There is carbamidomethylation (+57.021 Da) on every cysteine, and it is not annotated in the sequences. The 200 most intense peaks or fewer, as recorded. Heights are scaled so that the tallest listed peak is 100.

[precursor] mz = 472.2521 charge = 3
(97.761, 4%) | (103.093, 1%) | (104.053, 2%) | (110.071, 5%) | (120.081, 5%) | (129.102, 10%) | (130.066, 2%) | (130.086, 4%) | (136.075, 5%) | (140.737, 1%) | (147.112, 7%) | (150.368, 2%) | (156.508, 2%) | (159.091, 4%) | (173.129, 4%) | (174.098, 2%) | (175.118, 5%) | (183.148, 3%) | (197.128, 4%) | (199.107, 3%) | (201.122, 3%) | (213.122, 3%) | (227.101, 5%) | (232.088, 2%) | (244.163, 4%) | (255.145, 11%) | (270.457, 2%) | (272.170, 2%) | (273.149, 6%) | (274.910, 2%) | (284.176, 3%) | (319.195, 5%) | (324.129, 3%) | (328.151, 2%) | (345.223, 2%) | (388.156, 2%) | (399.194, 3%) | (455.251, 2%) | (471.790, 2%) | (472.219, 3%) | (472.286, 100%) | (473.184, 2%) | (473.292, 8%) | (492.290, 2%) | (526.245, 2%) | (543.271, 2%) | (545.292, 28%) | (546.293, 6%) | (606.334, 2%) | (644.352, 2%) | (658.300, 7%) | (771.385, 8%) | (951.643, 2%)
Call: GKELDDLVPETAK - 99%
Chemical formula: C61H103N15O23; Calculated monoisotopic mass: 1413.7351 Da; Precursor error: -0.5 ppm; Source protein: Isoform 2 of SWI/SNF complex subunit SMARCC2 (SMARCC2, Q8TAQ2-2); Order taken from the database: G1-D5, P9-E10, T11-A12
Annotation: 545.29 = y5, 129.10 = y1-18, 771.39 = b7, 658.30 = b6, 147.11 = y1, 273.15 = y5^2, 546.29 = y5 13C, 319.20 = y3, 130.09 = y1-17, 201.12 = y2-17, 473.18 = int. ELDD, 526.25 = b5-17, 543.27 = b5, 328.15 = int. PET, 644.35 = y6

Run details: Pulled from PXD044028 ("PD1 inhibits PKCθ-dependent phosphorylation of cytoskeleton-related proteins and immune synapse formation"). Sample from Homo sapiens. Sample details: material: primary CD4 T cells; extract: anti-PKCθ immunoprecipitation. Enzymatic digestion was performed using trypsin.